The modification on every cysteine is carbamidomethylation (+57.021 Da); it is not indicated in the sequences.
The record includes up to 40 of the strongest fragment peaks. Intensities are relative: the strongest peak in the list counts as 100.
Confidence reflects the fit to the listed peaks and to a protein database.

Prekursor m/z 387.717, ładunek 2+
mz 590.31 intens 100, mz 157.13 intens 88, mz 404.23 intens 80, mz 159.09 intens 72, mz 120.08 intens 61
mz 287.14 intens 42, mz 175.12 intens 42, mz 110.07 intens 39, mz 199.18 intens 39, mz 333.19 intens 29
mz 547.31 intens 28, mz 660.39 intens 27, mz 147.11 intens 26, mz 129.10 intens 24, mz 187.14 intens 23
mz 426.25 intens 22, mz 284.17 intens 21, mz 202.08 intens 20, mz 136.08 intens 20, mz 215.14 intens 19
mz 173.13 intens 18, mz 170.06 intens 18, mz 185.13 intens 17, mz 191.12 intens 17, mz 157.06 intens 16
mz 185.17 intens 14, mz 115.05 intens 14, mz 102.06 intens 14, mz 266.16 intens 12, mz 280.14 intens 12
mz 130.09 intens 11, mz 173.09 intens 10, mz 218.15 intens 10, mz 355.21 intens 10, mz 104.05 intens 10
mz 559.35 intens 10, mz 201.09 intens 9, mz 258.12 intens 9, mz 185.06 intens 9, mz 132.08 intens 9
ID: ALWAASR
Certainty: probable
Modifications: none
Chemical formula: C35H55N11O9
Calculated mass: 773.4184 Da
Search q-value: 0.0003
Precursor neutral mass: 773.419 Da
Assignments: 175.12 is y1, 333.19 is y3, 404.23 is y4, 590.31 is y5, 185.13 is b2, 287.14 is y5-17^2, 157.13 is a2, 258.12 is int. WA, 159.09 is imm W

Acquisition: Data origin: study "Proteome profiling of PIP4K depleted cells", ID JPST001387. The sample was taken from Homo sapiens. Cleavage enzyme: trypsin. MS instrument: Q Exactive.